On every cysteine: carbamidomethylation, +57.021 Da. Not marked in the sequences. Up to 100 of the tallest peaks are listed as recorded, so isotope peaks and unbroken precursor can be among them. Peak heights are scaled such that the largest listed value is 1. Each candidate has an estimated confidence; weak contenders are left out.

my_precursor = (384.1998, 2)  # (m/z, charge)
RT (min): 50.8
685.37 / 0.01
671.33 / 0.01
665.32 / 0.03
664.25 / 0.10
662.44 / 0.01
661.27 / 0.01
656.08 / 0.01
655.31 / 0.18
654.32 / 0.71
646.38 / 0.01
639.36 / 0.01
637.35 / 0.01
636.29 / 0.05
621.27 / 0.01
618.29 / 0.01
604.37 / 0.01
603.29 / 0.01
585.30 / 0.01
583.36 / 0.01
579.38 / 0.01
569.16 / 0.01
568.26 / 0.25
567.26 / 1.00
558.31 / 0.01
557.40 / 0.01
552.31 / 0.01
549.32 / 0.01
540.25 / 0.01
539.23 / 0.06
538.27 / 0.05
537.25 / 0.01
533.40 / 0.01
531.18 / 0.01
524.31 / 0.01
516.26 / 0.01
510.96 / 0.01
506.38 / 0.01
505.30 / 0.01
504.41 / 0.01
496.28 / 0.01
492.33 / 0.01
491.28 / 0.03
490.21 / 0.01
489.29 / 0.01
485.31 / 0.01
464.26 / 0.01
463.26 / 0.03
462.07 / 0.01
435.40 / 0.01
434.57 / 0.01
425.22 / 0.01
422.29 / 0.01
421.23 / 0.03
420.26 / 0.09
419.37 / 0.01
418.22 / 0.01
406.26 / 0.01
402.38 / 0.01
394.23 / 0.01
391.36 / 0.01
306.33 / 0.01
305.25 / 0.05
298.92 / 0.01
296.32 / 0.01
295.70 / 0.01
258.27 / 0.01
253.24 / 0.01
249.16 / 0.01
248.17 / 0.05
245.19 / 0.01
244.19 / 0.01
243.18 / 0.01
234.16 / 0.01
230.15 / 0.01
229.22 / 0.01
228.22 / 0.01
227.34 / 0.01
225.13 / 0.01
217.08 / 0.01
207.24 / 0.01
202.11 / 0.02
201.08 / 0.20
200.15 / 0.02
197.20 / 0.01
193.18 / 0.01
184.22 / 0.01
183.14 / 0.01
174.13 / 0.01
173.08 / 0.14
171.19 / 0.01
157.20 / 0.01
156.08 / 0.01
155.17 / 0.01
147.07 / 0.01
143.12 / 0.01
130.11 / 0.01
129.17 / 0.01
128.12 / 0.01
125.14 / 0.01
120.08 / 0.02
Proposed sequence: ISFDASK - 99%
Mods: none
Theoretical neutral mass: 766.3861 Da
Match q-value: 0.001
Measured neutral mass: 766.385 Da
Residues whose order the peaks leave open: A5-K7
Fragment matches: 173.08 [a2], 201.08 [b2], 305.25 [y3], 420.26 [y4], 421.23 [y4 13C], 463.26 [b4], 464.26 [b4 13C], 567.26 [y5], 568.26 [y5 13C], 636.29 [y6-H2O], 637.35 [y6-H2O 13C], 654.32 [y6], 655.31 [y6 13C]

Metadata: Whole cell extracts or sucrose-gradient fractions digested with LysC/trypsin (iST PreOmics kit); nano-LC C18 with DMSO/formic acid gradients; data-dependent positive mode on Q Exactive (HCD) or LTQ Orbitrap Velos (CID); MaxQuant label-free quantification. Sample conditions: organism: Bdellovibrio bacteriovorus; material: cells; extract: sucrose gradient top fraction (soluble cytosolic proteins); method: LTQ Orbitrap Velos, CID, 120 min stepped gradient. Enzyme: trypsin. MS2 fragmentation method: CID. Expect fragment mass errors of up to 0.5 m/z.